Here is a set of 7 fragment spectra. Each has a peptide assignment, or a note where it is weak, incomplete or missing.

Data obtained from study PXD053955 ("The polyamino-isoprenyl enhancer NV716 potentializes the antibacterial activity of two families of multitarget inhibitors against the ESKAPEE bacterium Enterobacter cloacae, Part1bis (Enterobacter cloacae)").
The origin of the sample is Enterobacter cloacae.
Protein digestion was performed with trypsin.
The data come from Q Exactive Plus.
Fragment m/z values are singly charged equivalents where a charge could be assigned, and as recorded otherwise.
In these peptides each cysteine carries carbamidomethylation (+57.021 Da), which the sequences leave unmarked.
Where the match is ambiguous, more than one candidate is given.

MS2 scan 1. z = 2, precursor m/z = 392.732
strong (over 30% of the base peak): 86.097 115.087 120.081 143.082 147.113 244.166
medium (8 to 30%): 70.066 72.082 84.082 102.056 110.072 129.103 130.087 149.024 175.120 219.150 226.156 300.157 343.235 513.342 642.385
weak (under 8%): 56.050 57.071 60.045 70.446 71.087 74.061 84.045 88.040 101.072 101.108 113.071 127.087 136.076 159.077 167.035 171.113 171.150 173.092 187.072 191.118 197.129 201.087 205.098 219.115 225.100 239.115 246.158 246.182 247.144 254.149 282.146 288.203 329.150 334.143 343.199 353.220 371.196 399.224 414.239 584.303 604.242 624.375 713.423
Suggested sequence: no peptide assigned

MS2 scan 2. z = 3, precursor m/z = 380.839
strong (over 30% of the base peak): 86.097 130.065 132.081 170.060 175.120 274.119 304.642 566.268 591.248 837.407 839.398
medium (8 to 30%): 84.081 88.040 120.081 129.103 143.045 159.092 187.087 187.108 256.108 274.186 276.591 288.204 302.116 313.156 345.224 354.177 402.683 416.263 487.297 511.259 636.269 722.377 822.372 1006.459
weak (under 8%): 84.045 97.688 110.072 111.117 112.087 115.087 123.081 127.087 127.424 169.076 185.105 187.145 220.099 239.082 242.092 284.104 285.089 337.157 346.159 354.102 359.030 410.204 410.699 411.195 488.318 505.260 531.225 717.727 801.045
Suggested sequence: no peptide assigned

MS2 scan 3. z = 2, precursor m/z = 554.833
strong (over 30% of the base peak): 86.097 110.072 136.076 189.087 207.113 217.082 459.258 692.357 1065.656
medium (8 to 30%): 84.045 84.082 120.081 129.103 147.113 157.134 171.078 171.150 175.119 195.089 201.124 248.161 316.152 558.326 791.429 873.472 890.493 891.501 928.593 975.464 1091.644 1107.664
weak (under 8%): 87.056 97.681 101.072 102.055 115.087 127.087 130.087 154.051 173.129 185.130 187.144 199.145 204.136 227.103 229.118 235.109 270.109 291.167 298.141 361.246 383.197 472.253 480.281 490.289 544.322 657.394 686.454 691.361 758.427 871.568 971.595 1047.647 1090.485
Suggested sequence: unidentified

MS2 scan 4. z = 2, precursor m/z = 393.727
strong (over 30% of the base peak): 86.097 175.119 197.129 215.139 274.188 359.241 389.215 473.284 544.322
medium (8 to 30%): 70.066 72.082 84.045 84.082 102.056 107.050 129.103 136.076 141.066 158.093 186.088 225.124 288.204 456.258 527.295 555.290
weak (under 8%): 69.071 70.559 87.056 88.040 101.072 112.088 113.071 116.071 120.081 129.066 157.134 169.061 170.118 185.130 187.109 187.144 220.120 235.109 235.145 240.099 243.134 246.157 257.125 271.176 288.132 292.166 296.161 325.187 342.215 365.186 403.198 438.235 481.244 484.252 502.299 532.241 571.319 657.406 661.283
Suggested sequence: ELANAIR
ID confidence: high, 95%
Other candidates: none close
Modified residues: none
Formula: C33H59N11O11
Peaks accounted for:
* 175.119 = y1+ +R
* 288.204 = y2+ +I
* 359.241 = y3+ +A
* 473.284 = y4+ +N
* 544.322 = y5+ +A
* 657.406 = y6+ +L
* 243.134 = b2+ +EL
* 158.093 = y1-NH3+
* 271.176 = y2-NH3+
* 342.215 = y3-NH3+
* 456.258 = y4-NH3+
* 527.295 = y5-NH3+
* 225.124 = b2-H2O+
* 296.161 = b3-H2O+
* 481.244 = b5-H2O+
* 102.056 = a1+
* 215.139 = a2+
* 157.134 = int LA-CO
* 185.130 = int LA
* 186.088 = int AN
* 257.125 = int ANA
* 84.045 = imm. E-H2O
* 86.097 = imm. L/I
* 87.056 = imm. N
* 112.088 = imm. R-NH3

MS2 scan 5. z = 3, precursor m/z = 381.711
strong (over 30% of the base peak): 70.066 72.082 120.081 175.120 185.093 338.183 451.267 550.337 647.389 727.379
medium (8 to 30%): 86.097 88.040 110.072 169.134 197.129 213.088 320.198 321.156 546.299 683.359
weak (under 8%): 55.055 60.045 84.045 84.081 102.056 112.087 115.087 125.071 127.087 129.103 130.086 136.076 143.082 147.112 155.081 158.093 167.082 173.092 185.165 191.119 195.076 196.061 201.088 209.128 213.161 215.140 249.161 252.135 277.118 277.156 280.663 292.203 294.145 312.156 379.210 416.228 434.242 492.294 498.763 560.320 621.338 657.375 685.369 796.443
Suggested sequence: no confident match

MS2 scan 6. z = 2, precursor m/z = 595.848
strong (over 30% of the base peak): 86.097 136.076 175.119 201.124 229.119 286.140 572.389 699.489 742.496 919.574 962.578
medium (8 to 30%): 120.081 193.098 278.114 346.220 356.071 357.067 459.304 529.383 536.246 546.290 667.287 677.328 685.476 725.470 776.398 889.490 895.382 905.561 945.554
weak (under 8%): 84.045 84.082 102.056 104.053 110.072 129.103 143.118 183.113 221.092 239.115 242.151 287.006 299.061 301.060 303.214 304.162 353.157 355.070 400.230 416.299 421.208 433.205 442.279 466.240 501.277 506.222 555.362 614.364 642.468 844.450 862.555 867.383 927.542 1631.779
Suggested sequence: none found

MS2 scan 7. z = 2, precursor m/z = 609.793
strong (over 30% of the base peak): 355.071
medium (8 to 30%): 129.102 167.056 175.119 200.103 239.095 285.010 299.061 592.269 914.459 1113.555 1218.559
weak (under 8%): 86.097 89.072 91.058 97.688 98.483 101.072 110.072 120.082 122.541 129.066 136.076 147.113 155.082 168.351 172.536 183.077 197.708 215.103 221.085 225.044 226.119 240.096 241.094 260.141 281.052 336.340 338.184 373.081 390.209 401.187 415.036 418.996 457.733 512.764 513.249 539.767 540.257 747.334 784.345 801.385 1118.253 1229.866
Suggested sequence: no peptide assigned